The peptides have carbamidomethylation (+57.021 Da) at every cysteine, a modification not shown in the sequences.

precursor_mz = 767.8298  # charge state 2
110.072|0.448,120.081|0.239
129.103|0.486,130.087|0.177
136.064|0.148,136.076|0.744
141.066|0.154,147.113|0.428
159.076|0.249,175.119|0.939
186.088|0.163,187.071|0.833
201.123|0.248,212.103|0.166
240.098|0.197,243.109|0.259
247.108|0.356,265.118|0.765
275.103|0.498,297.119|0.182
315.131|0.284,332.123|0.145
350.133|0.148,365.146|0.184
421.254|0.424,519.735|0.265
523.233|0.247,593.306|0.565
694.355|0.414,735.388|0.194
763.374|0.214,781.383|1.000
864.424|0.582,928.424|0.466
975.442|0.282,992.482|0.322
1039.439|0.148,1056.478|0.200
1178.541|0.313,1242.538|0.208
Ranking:
1. EYGEQM(+15.99)STGDFVR - very strong
Modified residues: oxidation on M6 | Theoretical neutral mass: 1533.6406 Da | Precursor error: +2.9 ppm | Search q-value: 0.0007 | Taxon: Caenorhabditis elegans | Observed mass: 1533.645 Da
Fragment matches: 175.119 = y1, 421.254 = y3, 593.306 = y5, 694.355 = y6, 781.383 = y7, 928.424 = y8, 1056.478 = y9, 1242.538 = y11, 350.133 = b3, 763.374 = y7-H2O, 864.424 = y8-CH4SO, 992.482 = y9-CH4SO, 1039.439 = y9-NH3, 519.735 = y9-H2O++, 1178.541 = y11-CH4SO, 275.103 = b2-H2O, 332.123 = b3-H2O, 265.118 = a2, 141.066 = internal TG-H2O, 159.076 = internal TG, 187.071 = internal GE, 297.119 = internal GEQ-H2O, 315.131 = internal GEQ, 120.081 = imm. F, 136.076 = imm. Y

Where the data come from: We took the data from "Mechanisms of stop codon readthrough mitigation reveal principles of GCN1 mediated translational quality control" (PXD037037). Species listed for the study: Caenorhabditis elegans and Homo sapiens. Cleavage enzyme: trypsin. Fragment spectra were generated by HCD and measured on Q Exactive HF.